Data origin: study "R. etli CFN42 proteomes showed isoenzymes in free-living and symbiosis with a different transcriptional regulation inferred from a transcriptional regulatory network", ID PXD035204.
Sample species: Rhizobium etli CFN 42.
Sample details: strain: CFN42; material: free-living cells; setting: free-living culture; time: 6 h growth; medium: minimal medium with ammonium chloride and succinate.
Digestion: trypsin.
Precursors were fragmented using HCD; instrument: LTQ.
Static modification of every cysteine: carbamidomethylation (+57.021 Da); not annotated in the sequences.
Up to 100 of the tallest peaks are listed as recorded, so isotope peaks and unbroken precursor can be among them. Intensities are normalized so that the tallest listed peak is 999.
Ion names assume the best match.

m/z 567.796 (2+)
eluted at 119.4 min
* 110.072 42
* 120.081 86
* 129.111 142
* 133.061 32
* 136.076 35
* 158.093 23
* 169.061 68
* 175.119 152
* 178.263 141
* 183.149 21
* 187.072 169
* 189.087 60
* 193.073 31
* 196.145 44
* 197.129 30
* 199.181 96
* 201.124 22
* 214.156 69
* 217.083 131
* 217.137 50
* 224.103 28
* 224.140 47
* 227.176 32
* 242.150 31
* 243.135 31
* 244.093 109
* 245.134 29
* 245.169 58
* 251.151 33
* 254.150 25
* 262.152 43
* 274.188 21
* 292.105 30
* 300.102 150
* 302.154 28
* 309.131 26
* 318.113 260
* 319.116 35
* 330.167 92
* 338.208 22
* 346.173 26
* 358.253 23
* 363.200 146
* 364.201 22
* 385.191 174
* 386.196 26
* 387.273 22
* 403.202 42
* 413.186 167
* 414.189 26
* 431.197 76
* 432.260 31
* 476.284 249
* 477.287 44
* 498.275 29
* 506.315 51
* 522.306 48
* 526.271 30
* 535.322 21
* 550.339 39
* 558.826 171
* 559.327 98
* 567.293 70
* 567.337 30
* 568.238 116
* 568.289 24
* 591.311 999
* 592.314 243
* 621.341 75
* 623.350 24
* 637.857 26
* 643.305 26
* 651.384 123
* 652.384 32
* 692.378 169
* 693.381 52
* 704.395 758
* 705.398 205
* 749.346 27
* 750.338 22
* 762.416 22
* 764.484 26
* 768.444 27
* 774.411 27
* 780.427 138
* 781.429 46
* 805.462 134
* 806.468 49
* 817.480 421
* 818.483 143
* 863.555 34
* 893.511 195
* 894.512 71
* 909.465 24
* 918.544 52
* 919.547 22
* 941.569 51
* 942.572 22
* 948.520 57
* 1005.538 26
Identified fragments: 175.119 (y(1) +R); 262.152 (y(2) +S); 363.200 (y(3) +T); 476.284 (y(4) +I); 591.311 (y(5) +D); 704.395 (y(6) +I); 817.480 (y(7) +L); 948.520 (y(8) +M); 1005.538 (y(9) +G); 187.072 (b(2) +EG); 318.113 (b(3) +M); 431.197 (b(4) +L); 158.093 (y(1)-NH3); 346.173 (y(3)-NH3); 169.061 (b(2)-H2O); 300.102 (b(3)-H2O); 413.186 (b(4)-H2O); 526.271 (b(5)-H2O); 403.202 (a(4)); 189.087 (internal TS); 199.181 (internal LI-CO); 217.137 (internal ML-CO); 227.176 (internal LI); 245.134 (internal ML); 302.154 (internal GML); 330.167 (internal DIT); 319.116 (b(3) 13C); 364.201 (y(3) 13C); 414.189 (b(4)-H2O 13C); 477.287 (y(4) 13C); 592.314 (y(5) 13C); 705.398 (y(6) 13C); 818.483 (y(7) 13C)
Candidates:
1) EGMLIDITSR (99%)
Mods: none
Backbone bonds with an ion: 9 of 9
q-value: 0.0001
Source protein: Hypothetical conserved protein (RHE_PB00156, Q2K280)
Organism: Rhizobium etli